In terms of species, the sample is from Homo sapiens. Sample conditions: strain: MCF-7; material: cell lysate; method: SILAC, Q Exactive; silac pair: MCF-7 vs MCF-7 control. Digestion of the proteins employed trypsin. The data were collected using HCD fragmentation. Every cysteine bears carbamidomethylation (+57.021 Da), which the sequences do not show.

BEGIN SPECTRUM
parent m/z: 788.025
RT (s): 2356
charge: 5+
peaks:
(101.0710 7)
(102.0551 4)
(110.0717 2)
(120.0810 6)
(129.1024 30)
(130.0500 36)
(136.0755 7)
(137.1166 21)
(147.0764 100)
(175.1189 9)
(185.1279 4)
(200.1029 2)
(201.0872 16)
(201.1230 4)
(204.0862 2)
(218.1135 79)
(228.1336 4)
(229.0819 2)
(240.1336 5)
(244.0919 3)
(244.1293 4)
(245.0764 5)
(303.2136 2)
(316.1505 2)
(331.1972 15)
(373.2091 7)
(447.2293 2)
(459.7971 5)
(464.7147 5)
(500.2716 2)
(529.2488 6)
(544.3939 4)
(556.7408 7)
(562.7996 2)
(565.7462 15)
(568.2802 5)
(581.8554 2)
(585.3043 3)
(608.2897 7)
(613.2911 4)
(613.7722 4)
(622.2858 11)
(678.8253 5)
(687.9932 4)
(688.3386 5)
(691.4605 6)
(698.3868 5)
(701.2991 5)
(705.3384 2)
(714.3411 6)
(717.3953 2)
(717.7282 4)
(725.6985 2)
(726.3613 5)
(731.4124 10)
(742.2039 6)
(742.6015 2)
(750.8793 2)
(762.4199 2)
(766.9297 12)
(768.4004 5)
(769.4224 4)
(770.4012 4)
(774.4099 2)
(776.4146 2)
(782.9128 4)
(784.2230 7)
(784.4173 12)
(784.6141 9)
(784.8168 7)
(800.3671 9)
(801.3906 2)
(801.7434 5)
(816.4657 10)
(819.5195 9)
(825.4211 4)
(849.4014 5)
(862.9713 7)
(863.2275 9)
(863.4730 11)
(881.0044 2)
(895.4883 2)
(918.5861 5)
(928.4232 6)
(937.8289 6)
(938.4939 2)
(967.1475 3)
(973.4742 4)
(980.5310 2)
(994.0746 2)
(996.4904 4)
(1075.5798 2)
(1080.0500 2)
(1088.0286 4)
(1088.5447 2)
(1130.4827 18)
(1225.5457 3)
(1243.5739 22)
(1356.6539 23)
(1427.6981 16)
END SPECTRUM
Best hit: ANEKPTEEVKTENNNHINLKVAGQDGSVVQFKIKR at M+1
Estimated probability: 85%
Other candidates: nothing close
Modifications: none
Cleavages seen: 14 of 34
Measured neutral mass: 3935.089 Da (M+1 peak)
Fragment ions: y1+ at 175.12, y2+ at 303.21, y4+ at 544.39, y5+ at 691.46, y6+ at 819.52, y7+ at 918.59, y7++ at 459.80, y13++ at 731.41, y14++ at 766.93, y15++ at 816.47, y18++ at 994.07, b12+ at 1356.65, b18+++ at 688.34, b19++ at 1088.54, b21+++ at 801.74, b22+++ at 825.42, b27+++ at 973.47, parent-H2O^5 at 784.22, parent-NH3^5 at 784.42, immonium Q at 101.07, immonium E at 102.06, immonium H at 110.07, immonium F at 120.08, parent-NH3^5 M+1 at 784.61, parent-NH3^5 M+2 at 784.82